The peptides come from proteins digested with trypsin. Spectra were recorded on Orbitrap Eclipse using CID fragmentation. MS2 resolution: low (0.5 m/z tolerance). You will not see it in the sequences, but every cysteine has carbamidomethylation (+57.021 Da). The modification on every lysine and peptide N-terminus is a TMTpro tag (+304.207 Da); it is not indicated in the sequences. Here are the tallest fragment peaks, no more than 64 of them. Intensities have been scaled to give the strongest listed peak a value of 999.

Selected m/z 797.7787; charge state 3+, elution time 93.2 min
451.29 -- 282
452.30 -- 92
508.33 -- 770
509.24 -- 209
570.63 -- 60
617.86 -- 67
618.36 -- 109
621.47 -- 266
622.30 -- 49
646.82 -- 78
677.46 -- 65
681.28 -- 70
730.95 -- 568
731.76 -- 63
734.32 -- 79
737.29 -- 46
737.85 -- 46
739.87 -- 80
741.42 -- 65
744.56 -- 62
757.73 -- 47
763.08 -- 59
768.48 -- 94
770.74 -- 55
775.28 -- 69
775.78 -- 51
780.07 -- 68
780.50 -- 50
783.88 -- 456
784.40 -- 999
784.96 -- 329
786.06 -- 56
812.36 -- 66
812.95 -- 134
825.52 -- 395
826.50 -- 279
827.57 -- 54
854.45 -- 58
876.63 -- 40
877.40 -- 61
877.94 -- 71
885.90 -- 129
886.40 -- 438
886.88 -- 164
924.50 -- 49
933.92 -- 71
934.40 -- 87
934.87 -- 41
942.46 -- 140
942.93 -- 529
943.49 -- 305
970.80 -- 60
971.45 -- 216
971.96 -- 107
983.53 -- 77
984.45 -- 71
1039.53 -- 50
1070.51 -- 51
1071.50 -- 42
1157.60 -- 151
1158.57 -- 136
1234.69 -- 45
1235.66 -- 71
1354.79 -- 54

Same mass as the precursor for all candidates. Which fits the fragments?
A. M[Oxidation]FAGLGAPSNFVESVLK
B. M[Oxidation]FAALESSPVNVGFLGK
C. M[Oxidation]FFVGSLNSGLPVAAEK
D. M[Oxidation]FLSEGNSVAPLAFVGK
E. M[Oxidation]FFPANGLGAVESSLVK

The answer is B, M[Oxidation]FAALESSPVNVGFLGK.

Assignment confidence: 99%
Peak labels:
mz,ion
451.29,y1
508.33,y2
621.47,y3
768.48,y4
825.52,y5
924.50,y6
1234.69,y9
618.36,y9++
741.42,b4
854.45,b5
983.53,b6
1070.51,b7
1157.60,b8
677.46,b10++
784.40,b12++
886.40,b14++
942.93,b15++
971.45,b16++
509.24,y2 iso1
622.30,y3 iso1
1071.50,b7 iso1
1158.57,b8 iso1